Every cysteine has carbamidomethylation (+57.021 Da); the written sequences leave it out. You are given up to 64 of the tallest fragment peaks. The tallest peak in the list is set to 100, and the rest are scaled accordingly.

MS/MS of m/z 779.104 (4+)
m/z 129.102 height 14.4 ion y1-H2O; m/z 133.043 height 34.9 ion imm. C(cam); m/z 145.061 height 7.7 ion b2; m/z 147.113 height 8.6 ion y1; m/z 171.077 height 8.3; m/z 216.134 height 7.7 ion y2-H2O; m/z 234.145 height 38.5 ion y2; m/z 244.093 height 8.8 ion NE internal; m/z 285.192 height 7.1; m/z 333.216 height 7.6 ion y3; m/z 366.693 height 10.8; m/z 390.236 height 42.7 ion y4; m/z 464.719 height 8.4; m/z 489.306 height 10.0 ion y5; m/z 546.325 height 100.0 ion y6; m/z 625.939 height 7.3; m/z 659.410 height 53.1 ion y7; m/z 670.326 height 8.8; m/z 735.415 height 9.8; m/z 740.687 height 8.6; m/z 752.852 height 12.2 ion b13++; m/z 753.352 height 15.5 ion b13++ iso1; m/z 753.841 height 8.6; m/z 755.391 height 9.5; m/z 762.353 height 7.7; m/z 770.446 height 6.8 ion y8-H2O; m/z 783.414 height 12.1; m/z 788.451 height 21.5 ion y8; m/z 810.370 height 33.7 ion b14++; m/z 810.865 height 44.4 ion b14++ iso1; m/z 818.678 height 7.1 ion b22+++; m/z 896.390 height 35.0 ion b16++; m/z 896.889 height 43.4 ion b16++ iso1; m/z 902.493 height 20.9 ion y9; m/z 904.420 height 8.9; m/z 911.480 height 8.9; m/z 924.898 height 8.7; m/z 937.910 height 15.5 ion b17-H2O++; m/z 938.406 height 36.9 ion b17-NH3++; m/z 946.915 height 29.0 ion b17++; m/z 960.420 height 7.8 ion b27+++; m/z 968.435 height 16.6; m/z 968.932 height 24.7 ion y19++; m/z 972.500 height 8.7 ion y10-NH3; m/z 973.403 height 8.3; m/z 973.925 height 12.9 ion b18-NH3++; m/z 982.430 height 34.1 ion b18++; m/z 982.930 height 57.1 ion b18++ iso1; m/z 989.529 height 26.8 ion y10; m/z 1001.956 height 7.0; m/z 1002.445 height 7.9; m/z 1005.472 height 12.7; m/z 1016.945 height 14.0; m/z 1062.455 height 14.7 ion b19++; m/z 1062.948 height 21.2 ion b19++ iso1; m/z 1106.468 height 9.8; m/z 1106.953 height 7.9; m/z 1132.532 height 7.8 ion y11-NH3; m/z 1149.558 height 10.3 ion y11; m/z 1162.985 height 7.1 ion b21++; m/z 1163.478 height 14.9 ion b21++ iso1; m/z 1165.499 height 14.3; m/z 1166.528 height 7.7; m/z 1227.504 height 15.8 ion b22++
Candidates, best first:
- SGNCYLDIRPRGDN(deam)GDTACSNEIGVGVSK at M+1 (favoured)
- SGN(deam)CYLDIRPRGDNGDTACSNEIGVGVSK at M+1 (outside chance)
Source protein: Fibrillin-1 (Fbn1, Q61554); Residues: 1533-1561; Observed mass: 3112.387 Da (M+1 peak)

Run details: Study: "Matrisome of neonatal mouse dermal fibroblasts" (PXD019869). The biological material was derived from Mus musculus. The sample: material: extracellular matrix deposited by neonatal dermal fibroblasts; genotype: wild type; extract: decellularized matrix, urea solubilized, deglycosylated, Lys-C/trypsin digest. Cleaved with trypsin. The instrument used was LTQ Orbitrap Velos.